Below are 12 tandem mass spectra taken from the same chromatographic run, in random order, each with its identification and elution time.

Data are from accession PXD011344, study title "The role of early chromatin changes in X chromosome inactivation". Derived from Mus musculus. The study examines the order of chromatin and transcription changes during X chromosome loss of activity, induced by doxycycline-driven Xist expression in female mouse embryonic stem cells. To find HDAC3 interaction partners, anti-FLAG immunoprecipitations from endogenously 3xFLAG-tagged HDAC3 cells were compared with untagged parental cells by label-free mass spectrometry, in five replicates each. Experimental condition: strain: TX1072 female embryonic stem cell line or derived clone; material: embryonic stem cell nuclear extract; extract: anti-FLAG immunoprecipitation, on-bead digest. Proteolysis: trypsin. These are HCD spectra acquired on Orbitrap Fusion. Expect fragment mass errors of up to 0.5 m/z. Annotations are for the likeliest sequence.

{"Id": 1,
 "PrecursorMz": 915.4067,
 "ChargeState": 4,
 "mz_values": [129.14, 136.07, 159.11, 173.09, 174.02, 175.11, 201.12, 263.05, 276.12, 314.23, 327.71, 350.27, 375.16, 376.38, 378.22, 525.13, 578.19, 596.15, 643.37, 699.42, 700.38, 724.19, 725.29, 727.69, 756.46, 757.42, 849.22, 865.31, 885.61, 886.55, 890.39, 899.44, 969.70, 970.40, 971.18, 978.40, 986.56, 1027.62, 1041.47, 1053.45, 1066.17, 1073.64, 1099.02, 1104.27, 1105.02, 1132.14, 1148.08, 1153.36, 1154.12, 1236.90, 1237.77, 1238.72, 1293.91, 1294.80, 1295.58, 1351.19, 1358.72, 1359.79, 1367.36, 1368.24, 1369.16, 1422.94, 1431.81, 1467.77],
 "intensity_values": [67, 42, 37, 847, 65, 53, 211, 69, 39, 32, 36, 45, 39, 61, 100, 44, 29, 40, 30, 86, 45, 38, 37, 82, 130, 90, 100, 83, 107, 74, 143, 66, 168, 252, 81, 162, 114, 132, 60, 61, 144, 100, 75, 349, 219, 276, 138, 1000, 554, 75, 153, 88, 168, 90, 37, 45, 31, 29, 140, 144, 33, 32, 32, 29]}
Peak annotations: y2 276.12, y3 375.16, y6 699.42, y6^2 350.27, y7 756.46, y8 885.61, y9 986.56, y10 1073.64, y25^2 1368.24, y27^2 1467.77, y29^3 1066.17, y30^3 1104.27, y31^3 1153.36, b2 201.12, b5 578.19, b23^2 1293.91, b9-H2O 1053.45, a2 173.09, y6 M+1 700.38, y8 M+1 886.55
Likeliest peptide: TVM[Oxidation]DDFAQFLDTCCKAADKDTCFSTEGPNLVTR
Chance of being right: 99%
Also possible: n/a
Eluted at 90.3 min

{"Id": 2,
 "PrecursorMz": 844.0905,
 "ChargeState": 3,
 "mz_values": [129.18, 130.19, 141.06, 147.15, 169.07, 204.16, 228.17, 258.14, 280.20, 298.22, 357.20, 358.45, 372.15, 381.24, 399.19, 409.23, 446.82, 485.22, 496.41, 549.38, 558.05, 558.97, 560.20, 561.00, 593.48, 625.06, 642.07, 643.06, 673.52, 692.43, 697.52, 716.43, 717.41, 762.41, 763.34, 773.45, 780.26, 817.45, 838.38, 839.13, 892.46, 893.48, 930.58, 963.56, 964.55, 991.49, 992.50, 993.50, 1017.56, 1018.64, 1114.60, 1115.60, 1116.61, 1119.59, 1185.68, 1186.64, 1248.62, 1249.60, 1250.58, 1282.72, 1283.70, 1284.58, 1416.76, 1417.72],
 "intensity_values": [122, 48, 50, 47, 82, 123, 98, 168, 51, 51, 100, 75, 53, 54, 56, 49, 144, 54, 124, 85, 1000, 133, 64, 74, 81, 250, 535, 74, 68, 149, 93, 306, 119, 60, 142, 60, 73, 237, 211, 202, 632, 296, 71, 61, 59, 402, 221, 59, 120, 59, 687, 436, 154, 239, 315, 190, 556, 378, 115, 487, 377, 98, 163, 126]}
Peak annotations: y1 147.15, y2 204.16, y7 716.43, y8 817.45, y8^2 409.23, y9 930.58, y10 1017.56, y11 1114.60, y11^2 558.05, y12 1185.68, y12^2 593.48, y13 1282.72, y13^2 642.07, b3 357.20, b6 692.43, b8 892.46, b8^2 446.82, b9 991.49, b9^2 496.41, b10 1119.59, b11 1248.62, b11^2 625.06, b12^2 673.52, b13 1416.76, y14-H2O^2 697.52, a5 549.38, a9 963.56, a1 or y1-H2O 129.18, b7 or y22^3 763.34, p-H2O^3 838.38, y7 M+1 717.41, b8 M+1 893.48, b9 M+1 992.50, y10 M+1 1018.64, y11 M+1 1115.60, y12 M+1 1186.64, b11 M+1 1249.60, y13 M+1 1283.70, b13 M+1 1417.72
Likeliest peptide: RSIYGDAEVQEPAPSLTPSRGDGK
Chance of being right: 99%
Also possible: n/a
Eluted at 31.9 min

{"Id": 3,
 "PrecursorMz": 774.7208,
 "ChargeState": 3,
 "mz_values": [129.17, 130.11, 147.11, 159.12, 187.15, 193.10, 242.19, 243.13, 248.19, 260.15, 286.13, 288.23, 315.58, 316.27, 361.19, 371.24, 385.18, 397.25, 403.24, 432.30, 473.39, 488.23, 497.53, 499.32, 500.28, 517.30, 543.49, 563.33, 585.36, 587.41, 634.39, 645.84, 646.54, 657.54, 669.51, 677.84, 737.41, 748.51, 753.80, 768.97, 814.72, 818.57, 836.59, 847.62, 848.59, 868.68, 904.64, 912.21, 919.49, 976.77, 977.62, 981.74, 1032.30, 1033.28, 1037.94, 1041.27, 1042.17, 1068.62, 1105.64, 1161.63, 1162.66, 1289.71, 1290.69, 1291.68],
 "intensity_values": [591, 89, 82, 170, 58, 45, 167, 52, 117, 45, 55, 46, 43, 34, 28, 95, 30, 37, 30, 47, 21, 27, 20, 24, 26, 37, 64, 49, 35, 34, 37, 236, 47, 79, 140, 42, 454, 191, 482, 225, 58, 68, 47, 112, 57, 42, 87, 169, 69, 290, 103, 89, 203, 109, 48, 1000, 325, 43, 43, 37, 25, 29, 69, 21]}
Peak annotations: y1 147.11, y2 248.19, y3 361.19, y4 432.30, y11^2 669.51, y14^2 847.62, y15^2 912.21, y16^2 976.77, y17^2 1041.27, y18^3 737.41, b2 242.19, b3 371.24, b4 500.28, b16^2 981.74, b17^2 1037.94, y1-H2O 129.17, y17-H2O^2 or y17-NH3^2 1032.30, p-H2O^3 768.97
Likeliest peptide: LKEEELQDYQRAEEEALTK
Chance of being right: 99%
Also possible: n/a
Eluted at 40.4 min

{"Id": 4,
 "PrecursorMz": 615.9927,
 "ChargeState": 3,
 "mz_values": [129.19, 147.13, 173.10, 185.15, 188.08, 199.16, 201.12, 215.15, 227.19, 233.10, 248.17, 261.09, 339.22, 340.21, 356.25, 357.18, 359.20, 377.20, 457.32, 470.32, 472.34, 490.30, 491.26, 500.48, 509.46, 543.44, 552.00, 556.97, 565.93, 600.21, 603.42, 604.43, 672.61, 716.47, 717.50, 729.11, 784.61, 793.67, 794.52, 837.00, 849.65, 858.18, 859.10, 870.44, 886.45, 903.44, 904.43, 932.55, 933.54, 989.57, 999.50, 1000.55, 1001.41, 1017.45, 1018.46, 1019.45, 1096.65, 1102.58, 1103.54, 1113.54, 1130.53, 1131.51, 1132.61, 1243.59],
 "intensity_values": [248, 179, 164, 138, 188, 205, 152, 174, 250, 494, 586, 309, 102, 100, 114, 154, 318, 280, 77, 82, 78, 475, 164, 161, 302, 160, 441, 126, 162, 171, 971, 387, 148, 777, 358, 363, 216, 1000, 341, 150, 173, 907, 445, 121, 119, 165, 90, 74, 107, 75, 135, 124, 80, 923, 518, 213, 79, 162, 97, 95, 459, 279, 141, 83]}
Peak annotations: y1 147.13, y2 248.17, y3 377.20, y4 490.30, y5 603.42, y6 716.47, y11^2 672.61, y12^2 729.11, y13^2 793.67, y14^2 858.18, b2 261.09, b7 903.44, b8 1017.45, b8^2 509.46, b9 1130.53, b9^2 565.93, b10 1243.59, y1-H2O 129.19, y13-H2O^2 784.61, b9-NH3 1113.54, b9-H2O^2 556.97, a2 233.10, y3-H2O or y6^2 359.20, y4 M+1 491.26, y5 M+1 604.43, y6 M+1 717.50, b7 M+1 904.43, b8 M+1 1018.46, b9 M+1 1131.51
Likeliest peptide: MEELREDNIILIETK
Chance of being right: 99%
Also possible: n/a
Eluted at 57.0 min

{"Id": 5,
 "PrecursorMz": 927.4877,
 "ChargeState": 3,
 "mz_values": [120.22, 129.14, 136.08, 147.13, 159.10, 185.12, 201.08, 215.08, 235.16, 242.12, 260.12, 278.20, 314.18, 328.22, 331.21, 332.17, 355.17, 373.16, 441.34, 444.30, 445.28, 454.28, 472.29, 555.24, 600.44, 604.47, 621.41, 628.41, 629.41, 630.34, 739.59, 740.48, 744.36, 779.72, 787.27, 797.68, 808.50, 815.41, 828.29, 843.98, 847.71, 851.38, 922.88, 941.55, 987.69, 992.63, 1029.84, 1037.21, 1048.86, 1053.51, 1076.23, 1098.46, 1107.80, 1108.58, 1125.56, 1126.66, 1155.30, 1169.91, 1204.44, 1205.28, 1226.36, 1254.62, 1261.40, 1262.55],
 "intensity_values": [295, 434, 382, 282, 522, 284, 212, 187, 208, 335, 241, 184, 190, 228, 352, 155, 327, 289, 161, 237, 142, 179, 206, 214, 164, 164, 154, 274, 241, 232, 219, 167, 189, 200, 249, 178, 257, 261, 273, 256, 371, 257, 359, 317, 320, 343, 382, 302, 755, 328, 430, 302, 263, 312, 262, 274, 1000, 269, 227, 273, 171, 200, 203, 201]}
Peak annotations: y1 147.13, y3 331.21, y4 444.30, y6 600.44, y9 941.55, y11 1125.56, y12 1254.62, y20^2 1076.23, y21^2 1126.66, y22^2 1155.30, y24^2 1261.40, b2 159.10, b3 260.12, b4 373.16, b5 472.29, b16^2 828.29, y1-H2O 129.14, y3-NH3 314.18, y11-NH3 1108.58, b3-H2O 242.12, b4-H2O 355.17, b5-H2O 454.28
Likeliest peptide: SATLVGTLIDSSMHLEPSNQVGVIPSK
Chance of being right: 99%
Also possible: n/a
Eluted at 90.2 min

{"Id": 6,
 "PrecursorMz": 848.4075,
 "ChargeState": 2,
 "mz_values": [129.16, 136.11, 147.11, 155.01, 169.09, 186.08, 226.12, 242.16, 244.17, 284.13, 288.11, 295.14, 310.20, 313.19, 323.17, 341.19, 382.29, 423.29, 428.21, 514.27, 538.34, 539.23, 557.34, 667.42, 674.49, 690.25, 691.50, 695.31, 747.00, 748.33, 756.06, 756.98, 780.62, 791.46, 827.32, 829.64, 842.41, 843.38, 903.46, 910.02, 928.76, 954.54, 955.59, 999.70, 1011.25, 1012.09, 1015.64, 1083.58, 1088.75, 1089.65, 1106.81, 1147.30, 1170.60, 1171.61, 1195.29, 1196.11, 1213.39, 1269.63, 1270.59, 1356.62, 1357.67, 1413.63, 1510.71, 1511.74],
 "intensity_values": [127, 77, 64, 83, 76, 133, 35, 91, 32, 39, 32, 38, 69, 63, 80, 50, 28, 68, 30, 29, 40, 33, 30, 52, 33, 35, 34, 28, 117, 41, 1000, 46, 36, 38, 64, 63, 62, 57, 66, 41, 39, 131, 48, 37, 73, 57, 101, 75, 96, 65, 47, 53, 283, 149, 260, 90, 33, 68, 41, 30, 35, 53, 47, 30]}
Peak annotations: y1 147.11, y2 310.20, y3 423.29, y4 538.34, y5 667.42, y8 954.54, y9 1083.58, y10 1170.60, y11 1269.63, y12 1356.62, y13 1413.63, y14 1510.71, y14^2 756.06, b2 186.08, y1-H2O 129.16, y14-H2O^2 747.00, b2-NH3 169.09, b4-NH3 323.17, Imm-Y 136.11, y8 M+1 955.59, y10 M+1 1171.61, y11 M+1 1270.59, y14 M+1 1511.74
Likeliest peptide: GQPGSVSESSIEDLYK
Chance of being right: 99%
Also possible: n/a
Eluted at 49.1 min

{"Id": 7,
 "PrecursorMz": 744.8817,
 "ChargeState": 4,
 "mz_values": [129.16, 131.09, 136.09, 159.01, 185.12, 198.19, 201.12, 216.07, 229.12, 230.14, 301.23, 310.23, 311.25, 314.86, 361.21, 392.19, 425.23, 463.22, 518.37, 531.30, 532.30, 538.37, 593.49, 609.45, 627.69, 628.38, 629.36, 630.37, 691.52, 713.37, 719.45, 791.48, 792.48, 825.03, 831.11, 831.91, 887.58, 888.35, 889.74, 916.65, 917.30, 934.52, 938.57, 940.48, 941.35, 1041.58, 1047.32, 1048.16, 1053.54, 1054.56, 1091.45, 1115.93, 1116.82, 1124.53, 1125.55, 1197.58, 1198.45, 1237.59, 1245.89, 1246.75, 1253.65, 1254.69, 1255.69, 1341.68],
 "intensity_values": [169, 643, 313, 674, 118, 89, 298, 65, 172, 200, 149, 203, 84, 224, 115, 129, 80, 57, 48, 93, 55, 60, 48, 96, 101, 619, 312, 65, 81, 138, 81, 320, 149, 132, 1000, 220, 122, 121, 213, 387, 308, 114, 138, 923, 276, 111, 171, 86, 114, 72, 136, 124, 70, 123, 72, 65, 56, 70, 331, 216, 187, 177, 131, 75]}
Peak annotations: y2 310.23, y3 425.23, y4 538.37, y5 609.45, y8 940.48, y9 1053.54, y10 1124.53, y11 1253.65, y12^2 691.52, y14^2 791.48, y16^2 889.74, y16^3 593.49, y19^2 1047.32, y20^2 1115.93, y21^2 1197.58, y22^2 1245.89, y22^3 831.11, y24^3 887.58, y25^3 916.65, b2 159.01, b3 230.14, y1-H2O 129.16, a2 131.09, a8 719.45, Imm-Y 136.09, y8 M+1 941.35, y9 M+1 1054.56, y10 M+1 1125.55, y11 M+1 1254.69
Likeliest peptide: SAASGIPYHSEVPVSLKEAICEVALDYK
Chance of being right: 99%
Also possible: n/a
Eluted at 83.0 min

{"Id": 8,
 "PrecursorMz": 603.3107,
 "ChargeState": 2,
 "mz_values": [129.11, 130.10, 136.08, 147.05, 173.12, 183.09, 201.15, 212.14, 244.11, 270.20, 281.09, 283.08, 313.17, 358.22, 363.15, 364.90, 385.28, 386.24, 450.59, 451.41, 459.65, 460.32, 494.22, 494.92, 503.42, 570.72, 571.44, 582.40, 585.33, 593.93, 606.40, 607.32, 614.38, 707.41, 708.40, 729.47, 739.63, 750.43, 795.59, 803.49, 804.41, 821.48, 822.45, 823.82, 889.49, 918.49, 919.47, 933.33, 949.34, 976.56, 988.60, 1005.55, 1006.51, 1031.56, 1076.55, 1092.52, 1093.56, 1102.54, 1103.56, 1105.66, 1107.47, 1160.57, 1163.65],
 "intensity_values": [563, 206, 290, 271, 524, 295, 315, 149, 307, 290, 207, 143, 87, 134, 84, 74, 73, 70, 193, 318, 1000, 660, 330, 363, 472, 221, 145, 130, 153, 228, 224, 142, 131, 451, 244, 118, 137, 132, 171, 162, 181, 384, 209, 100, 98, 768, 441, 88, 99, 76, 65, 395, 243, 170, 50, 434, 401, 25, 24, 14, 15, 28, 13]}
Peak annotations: y1 147.05, y2 244.11, y3 358.22, y5 606.40, y6 707.41, y7 821.48, y8 918.49, y8^2 459.65, y9 1005.55, y9^2 503.42, y10 1092.52, b2 201.15, b4 385.28, y1-H2O 129.11, y7-H2O 803.49, y7-NH3 804.41, y9-NH3 988.60, b2-H2O 183.09, b3-H2O 270.20, b6-H2O 582.40, b7-H2O 729.47, a2 173.12, a10 1031.56, y6 M+1 708.40, y7 M+1 822.45, y8 M+1 919.47, y9 M+1 1006.51
Likeliest peptide: ISSPNTFTNPK
Chance of being right: 99%
Also possible: n/a
Eluted at 15.6 min

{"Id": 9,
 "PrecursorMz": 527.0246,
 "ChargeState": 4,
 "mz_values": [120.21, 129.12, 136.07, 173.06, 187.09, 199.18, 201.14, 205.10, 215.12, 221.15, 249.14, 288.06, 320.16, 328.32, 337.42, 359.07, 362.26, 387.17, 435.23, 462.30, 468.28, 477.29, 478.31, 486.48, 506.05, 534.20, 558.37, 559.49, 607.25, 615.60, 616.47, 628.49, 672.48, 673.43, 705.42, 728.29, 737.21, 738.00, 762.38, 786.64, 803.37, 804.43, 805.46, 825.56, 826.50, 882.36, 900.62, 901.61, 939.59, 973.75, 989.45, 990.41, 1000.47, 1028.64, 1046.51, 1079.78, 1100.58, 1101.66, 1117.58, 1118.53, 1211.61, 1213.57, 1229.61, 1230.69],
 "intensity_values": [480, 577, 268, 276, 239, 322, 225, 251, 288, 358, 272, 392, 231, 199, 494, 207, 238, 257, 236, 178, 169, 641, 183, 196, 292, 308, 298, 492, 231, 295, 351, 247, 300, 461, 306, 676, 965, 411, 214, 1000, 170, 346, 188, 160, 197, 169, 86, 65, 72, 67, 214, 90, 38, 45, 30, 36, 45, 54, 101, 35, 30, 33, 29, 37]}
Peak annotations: y3 362.26, y4 477.29, y6 673.43, y6^2 337.42, y9 989.45, y10 1117.58, y10^2 559.49, y11 1230.69, y12^2 672.48, y13^2 737.21, y14^2 786.64, b2 205.10, b3 320.16, b4 435.23, b5 534.20, b7 762.38, y1-H2O 129.12, y5-H2O 558.37, y10-NH3 1100.58, b2-H2O 187.09, Imm-F 120.21, y4 M+1 478.31, y9 M+1 990.41, y10 M+1 1118.53
Likeliest peptide: FGDDVVEIIKDSNPVDKSK
Chance of being right: 99%
Also possible: n/a
Eluted at 60.7 min

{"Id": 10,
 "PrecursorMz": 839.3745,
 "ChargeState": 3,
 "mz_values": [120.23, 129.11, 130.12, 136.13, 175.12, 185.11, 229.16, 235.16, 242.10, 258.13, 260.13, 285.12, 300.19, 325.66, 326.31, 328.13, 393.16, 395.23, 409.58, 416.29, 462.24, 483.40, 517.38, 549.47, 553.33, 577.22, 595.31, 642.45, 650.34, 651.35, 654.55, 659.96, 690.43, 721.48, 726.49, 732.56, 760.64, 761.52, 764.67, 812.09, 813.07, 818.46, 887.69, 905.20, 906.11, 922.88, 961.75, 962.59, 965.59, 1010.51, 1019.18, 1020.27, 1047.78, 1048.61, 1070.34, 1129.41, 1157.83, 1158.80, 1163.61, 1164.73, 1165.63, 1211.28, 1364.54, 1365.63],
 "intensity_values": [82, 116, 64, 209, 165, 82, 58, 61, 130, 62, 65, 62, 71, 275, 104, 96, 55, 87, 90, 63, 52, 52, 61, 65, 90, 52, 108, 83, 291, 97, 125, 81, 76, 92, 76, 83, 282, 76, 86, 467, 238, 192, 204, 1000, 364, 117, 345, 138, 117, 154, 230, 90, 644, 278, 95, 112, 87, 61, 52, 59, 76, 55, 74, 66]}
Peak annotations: y1 175.12, y5 553.33, y6 650.34, y6^2 325.66, y7 721.48, y8 818.46, y9 965.59, y9^2 483.40, y12^2 654.55, y14^2 760.64, y15^2 812.09, y16^2 905.20, y17^2 961.75, y18^2 1019.18, y19^2 1047.78, y20^2 1129.41, y21^2 1157.83, b3 260.13, b6 595.31, b2-H2O 185.11, b3-H2O 242.10, b5-H2O 462.24, b6-H2O 577.22, b7-H2O 690.43, Imm-F 120.23, Imm-Y 136.13, y6 M+1 651.35
Likeliest peptide: DSGYGDIWCPDRGEFPAPPGSHR
Chance of being right: 99%
Also possible: n/a
Eluted at 61.2 min

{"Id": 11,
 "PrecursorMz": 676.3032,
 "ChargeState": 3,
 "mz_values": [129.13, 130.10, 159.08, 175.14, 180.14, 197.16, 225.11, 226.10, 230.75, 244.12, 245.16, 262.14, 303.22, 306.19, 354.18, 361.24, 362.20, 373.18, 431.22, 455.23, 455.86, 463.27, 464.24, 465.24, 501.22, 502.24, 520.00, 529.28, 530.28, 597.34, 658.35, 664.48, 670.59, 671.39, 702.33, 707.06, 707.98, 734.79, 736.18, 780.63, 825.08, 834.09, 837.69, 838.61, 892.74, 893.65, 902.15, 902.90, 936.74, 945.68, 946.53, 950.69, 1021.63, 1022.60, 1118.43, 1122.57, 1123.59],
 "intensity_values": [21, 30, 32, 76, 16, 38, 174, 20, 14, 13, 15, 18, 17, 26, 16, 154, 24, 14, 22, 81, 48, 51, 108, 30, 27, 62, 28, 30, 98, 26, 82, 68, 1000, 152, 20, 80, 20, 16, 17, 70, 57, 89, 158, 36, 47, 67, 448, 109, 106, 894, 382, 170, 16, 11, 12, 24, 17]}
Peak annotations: y1 175.14, y3 361.24, y7^2 455.23, y8^2 520.00, y11^2 707.06, y12^2 780.63, y13^2 837.69, y14^2 902.15, y15^2 945.68, b2 225.11, b3 354.18, b6 702.33, b9 1118.43, b13^2 834.09, y9-NH3 1122.57, b5-H2O 597.34, b13-H2O^2 825.08, a2 197.16, y15-H2O^2 or y15-NH3^2 936.74, p-H2O^3 670.59, Imm-W 159.08, y3 M+1 362.20, y9-NH3 M+1 1123.59
Likeliest peptide: HSENFSWTENRYDVSR
Chance of being right: 99%
Also possible: n/a
Eluted at 26.0 min

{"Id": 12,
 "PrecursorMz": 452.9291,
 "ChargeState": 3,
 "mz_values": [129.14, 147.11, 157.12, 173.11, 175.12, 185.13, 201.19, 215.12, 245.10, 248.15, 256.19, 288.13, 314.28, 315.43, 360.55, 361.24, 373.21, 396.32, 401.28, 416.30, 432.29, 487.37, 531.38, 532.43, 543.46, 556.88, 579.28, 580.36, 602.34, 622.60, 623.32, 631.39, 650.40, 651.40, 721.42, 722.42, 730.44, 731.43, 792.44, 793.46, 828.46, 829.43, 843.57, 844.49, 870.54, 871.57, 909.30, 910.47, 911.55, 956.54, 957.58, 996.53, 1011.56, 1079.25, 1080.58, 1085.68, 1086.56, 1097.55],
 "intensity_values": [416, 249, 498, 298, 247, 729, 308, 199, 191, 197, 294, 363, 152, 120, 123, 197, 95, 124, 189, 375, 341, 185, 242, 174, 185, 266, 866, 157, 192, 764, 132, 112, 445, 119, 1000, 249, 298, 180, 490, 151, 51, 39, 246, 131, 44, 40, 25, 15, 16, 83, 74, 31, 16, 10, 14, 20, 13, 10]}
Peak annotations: y1 147.11, y2 248.15, y4 416.30, y5 487.37, y6 602.34, y7 730.44, y8 843.57, y9 956.54, y10 1085.68, y10^2 543.46, y11^2 579.28, y12^2 622.60, b2 201.19, b4 401.28, b6^2 314.28, b8 870.54, y1-H2O 129.14, a2 173.11, a4 373.21, y7 M+1 731.43, y8 M+1 844.49, y10 M+1 1086.56
Likeliest peptide: LSAELLKDAPATK
Chance of being right: 99%
Also possible: n/a
Eluted at 30.3 min